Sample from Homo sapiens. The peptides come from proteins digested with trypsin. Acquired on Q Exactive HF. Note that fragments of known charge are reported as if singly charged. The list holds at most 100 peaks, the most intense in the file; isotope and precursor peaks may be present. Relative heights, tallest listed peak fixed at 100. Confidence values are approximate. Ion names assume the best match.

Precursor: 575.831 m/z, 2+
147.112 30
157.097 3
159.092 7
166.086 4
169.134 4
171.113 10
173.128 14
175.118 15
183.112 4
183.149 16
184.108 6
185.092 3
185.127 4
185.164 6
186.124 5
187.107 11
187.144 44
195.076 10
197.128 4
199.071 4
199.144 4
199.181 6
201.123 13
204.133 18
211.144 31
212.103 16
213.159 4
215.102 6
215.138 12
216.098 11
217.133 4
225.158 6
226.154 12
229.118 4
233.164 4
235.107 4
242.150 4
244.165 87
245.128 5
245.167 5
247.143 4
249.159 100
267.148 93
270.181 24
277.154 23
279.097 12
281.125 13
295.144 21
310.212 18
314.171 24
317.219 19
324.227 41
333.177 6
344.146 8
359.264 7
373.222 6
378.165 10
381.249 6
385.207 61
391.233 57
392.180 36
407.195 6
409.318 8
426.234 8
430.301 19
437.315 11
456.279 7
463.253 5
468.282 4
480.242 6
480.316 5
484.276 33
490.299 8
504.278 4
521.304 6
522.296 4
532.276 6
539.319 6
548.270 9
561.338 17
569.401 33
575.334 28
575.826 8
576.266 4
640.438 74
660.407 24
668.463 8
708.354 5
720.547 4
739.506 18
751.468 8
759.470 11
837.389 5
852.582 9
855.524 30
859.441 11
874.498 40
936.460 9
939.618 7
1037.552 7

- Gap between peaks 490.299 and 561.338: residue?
  Gap 71.039: alanine (A), residue mass 71.037.

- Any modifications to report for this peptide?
  None to report.

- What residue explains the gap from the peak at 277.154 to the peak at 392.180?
  The residue matching the gap of 115.026 is aspartate (D), residue mass 115.027.

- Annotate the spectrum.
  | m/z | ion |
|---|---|
| 147.112 | y1 +K |
| 244.165 | y2 +P |
| 391.233 | y3 +F |
| 490.299 | y4 +V |
| 561.338 | y5 +A |
| 660.407 | y6 +V |
| 759.470 | y7 +V |
| 874.498 | y8 +D |
| 277.154 | b2 +LY |
| 392.180 | b3 +D |
| 226.154 | y2-H2O |
| 373.222 | y3-H2O |
| 249.159 | a2 |
| 575.826 | precursor^2+ |
| 270.181 | int. VVA |
| 314.171 | int. DVV |
| 378.165 | int. YDV |
| 385.207 | int. DVVA |
| 245.167 | y2 iso1 |

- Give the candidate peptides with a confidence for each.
  LYDVVAVFPK, probability 0.99

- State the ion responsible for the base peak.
  For m/z 249.159, the assignment is a2: the first 2 residues (LY), charge 1+, minus CO.

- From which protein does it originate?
  Ribonuclease P protein subunit p30 (RPP30, P78346), residues 99 to 108.

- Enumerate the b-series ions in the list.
  b2 and b3.